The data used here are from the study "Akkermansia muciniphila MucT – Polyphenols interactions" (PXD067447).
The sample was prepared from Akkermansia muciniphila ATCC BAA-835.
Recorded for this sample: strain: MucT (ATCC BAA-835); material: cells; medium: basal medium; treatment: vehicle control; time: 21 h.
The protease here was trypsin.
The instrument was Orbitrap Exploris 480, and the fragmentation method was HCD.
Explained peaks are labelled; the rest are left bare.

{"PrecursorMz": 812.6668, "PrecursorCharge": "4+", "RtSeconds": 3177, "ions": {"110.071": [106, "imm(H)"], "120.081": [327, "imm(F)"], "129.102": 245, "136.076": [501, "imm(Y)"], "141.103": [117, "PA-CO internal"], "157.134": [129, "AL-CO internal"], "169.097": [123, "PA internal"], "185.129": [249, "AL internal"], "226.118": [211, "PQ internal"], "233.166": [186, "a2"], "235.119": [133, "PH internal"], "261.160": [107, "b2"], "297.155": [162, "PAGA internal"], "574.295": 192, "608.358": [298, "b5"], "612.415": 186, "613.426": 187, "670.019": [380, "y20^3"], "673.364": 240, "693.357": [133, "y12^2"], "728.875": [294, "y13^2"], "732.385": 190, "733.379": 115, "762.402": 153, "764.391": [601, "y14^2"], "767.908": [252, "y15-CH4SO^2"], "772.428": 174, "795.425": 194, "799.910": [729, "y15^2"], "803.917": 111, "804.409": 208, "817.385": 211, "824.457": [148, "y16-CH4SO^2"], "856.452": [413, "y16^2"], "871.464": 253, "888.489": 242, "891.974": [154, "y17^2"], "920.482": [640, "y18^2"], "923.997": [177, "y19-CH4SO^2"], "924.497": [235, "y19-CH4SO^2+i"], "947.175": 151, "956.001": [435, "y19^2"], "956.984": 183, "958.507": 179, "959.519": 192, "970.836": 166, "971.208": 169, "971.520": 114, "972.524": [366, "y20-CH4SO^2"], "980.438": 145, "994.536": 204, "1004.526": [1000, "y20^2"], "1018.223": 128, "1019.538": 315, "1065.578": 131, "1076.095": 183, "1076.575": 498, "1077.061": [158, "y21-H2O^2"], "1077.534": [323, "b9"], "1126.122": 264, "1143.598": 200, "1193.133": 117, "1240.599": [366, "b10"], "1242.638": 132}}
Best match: FLPHIPQEDYPAGALAAAFFIASGVRGM[Oxidation]ER
Probability: 90%
PTMs: oxidation on M28 | Elemental formula: C149H223N39O41S | Calculated monoisotopic mass: 3246.6284 Da | Error: +3.0 ppm | Explained intensity: 60% | Cleavages seen: 12 of 29 | Protein: Tryptophanase (Amuc_1995, B2UP35) | Organism: Akkermansia muciniphila | Stretches of unproven order: F1-L2, P3-I5, P6-D9, F19-R30